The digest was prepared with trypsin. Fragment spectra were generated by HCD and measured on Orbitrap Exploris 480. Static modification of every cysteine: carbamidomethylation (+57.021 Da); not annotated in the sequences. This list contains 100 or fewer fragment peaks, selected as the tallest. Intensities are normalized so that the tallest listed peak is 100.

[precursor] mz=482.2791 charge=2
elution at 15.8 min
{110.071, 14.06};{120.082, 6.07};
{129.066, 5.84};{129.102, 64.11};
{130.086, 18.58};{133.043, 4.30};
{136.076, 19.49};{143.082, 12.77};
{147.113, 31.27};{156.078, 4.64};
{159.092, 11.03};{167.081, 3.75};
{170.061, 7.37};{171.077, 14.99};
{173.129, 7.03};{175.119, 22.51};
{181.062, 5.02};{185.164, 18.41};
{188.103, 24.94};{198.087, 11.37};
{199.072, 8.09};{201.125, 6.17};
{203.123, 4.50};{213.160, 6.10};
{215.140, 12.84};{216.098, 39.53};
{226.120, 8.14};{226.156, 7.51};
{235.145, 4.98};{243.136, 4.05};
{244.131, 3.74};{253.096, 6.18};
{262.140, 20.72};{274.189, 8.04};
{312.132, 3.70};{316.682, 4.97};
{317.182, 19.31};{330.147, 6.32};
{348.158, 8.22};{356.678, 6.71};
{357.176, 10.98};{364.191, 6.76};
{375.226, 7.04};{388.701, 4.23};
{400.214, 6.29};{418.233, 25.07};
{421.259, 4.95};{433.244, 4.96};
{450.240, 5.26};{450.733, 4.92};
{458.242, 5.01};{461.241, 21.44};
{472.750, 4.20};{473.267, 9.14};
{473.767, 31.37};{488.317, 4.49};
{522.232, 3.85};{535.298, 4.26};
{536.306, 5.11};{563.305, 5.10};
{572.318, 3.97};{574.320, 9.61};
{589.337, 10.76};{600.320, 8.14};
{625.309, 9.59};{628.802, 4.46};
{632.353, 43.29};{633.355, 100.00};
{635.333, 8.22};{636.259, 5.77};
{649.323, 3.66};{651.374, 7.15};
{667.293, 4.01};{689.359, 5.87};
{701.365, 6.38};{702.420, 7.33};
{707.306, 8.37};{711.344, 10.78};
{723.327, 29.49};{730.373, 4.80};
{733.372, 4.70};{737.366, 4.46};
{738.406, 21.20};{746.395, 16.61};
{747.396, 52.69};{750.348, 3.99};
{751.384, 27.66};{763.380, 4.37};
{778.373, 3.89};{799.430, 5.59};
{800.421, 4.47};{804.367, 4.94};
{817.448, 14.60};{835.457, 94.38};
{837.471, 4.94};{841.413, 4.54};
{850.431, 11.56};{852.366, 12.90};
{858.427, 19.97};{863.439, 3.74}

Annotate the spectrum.
147.113 is y1 +K, 262.140 is y2 +D, 375.226 is y3 +I, 651.374 is y5 +YL, 738.406 is y6 +S, 835.457 is y7 +P, 418.233 is y7^2+, 226.156 is b2 +KP, 589.337 is b5 +SYL, 702.420 is b6 +I, 817.448 is b7 +D, 129.102 is y1-H2O, 130.086 is y1-NH3, 244.131 is y2-H2O, 317.182 is y5-H2O^2+, 458.242 is b4-H2O, 800.421 is b7-NH3, 473.767 is precursor-NH3^2+, 330.147 is internal PSY-H2O, 348.158 is internal PSY, 364.191 is internal SYL, 461.241 is internal PSYL, 136.076 is imm. Y

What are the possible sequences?
KPSYLIDK (prob. 99%)

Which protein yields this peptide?
Nck-associated protein 1 (Nckap1, P28660), residues 44 to 51.

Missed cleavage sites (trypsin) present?
No.